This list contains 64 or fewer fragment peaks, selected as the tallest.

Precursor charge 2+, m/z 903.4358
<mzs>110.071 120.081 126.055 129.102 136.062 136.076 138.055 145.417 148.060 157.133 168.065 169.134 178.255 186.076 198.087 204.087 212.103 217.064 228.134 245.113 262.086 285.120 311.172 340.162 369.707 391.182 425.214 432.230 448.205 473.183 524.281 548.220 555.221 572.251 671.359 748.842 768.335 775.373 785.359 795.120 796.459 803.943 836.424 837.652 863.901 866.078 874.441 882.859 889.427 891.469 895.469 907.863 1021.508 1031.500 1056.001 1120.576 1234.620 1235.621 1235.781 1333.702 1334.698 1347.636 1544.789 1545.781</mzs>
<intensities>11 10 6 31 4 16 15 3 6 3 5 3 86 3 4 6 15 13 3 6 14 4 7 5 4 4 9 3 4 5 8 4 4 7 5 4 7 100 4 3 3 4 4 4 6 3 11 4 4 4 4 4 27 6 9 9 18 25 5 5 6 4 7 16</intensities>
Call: M(ox)NPNVNVFVPPRDGFS 90%
Theoretical neutral mass: 1804.8567 Da | Share of listed intensity explained: 45% | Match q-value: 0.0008 | Precursor neutral mass: 1804.857 Da | Order not shown by the fragments: M1-N2, P3-N4, P10-S16
Ion assignments: 775.373 (y7), 874.441 (y8), 1021.508 (y9), 1120.576 (y10), 1234.620 (y11), 1333.702 (y12), 1544.789 (y14), 262.086 (b2), 473.183 (b4), 572.251 (b5), 785.359 (b7), 1031.500 (b9), 198.087 (b2-CH4SO), 555.221 (b5-NH3), 768.335 (b7-NH3), 311.172 (internal-PNV), 425.214 (internal-NPNV), 524.281 (internal-PNVNV), 120.081 (F immonium), 1235.621 (y11 M+1), 1334.698 (y12 M+1)

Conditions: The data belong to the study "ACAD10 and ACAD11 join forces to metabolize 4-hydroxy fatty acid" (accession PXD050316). The biological source of the sample is Homo sapiens. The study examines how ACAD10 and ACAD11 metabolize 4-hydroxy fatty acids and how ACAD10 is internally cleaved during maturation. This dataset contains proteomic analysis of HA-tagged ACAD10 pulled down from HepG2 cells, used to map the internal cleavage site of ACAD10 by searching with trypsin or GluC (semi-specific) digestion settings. Sample details: material: cell lysate affinity pull-down; extract: anti-HA pull-down. The proteins were cleaved with Glu-C. Fragmentation: HCD; instrument: Orbitrap Fusion Lumos.